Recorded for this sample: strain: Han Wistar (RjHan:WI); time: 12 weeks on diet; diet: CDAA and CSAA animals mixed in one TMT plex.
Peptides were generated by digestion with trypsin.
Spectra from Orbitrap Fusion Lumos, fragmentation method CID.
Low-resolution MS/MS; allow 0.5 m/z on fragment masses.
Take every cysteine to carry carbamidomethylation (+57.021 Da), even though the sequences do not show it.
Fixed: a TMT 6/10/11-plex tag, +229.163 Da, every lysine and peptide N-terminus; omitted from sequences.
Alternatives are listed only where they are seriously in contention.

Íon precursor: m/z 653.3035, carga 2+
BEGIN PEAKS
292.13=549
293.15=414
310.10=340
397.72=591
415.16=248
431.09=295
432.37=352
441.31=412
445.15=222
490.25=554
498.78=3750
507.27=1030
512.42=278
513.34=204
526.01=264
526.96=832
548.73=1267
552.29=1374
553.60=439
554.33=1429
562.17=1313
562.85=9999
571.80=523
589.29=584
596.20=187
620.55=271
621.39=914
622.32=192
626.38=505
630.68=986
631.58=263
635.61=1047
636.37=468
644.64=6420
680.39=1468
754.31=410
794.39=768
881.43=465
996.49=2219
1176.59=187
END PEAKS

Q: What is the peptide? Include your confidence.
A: ANHQNSDQY (near certain)

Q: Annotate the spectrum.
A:
* 310.10 = y(2) +QY
* 626.38 = y(5) +NSD
* 754.31 = y(6) +Q
* 415.16 = b(2) +AN
* 552.29 = b(3) +H
* 680.39 = b(4) +Q
* 794.39 = b(5) +N
* 397.72 = b(5)++
* 881.43 = b(6) +S
* 441.31 = b(6)++
* 996.49 = b(7) +D
* 498.78 = b(7)++
* 562.85 = b(8)++ +Q
* 292.13 = y(2)-H2O
* 644.64 = precursor-H2O++

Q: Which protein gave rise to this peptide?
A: Hermansky-Pudlak syndrome 5 protein homolog (Saa4, Q7TMC3), residues 745 to 753.

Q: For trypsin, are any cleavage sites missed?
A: Missed sites: 0.

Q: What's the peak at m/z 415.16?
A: Ion b(2) is the peak at m/z 415.16: the first 2 residues (AN), charge 1+.